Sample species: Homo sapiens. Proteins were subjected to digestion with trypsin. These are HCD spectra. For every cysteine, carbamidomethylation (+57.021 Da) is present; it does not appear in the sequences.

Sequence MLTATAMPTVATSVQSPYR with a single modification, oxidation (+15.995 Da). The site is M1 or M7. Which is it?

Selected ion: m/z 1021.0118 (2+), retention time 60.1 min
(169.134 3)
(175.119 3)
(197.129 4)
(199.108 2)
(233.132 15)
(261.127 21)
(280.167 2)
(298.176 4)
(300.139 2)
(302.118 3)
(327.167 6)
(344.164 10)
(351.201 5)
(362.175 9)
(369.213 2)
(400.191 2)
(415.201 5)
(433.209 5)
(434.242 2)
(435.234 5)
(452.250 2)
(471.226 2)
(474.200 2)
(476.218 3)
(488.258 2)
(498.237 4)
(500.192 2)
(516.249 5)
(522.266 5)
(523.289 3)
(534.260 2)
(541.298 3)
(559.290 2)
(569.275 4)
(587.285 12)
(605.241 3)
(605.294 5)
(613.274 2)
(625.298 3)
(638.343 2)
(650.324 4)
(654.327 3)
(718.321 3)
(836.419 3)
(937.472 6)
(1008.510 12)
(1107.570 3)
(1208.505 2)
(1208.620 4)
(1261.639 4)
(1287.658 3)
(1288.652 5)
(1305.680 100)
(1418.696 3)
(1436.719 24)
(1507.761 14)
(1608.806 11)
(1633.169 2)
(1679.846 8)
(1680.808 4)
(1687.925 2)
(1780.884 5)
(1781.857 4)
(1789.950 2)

site: M1 | peptide: M(ox)LTATAMPTVATSVQSPYR. Judged by b2 at 261.127, y13 at 1436.719 and y14 at 1507.761, the fit is to M1 and not to M7.

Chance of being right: 99%
Assigned peaks: 175.12 -> y1, 197.13 -> b2-CH4SO, 199.11 -> int PT, 233.13 -> a2, 261.13 -> b2, 298.18 -> b3-CH4SO, 300.14 -> int AMP, 344.16 -> b3-H2O, 362.18 -> b3, 369.21 -> b4-CH4SO, 415.20 -> b4-H2O, 433.21 -> b4, 435.23 -> y3, 516.25 -> b5-H2O, 522.27 -> y4, 534.26 -> b5, 541.30 -> b6-CH4SO, 587.29 -> b6-H2O, 605.29 -> b6, 650.32 -> y5, 718.32 -> b7-H2O, 836.42 -> y7, 937.47 -> y8, 1008.51 -> y9, 1107.57 -> y10, 1208.62 -> y11, 1287.66 -> y12-H2O, 1288.65 -> y12-NH3, 1305.68 -> y12, 1418.70 -> y13-H2O, 1436.72 -> y13, 1507.76 -> y14, 1608.81 -> y15, 1679.85 -> y16, 1780.88 -> y17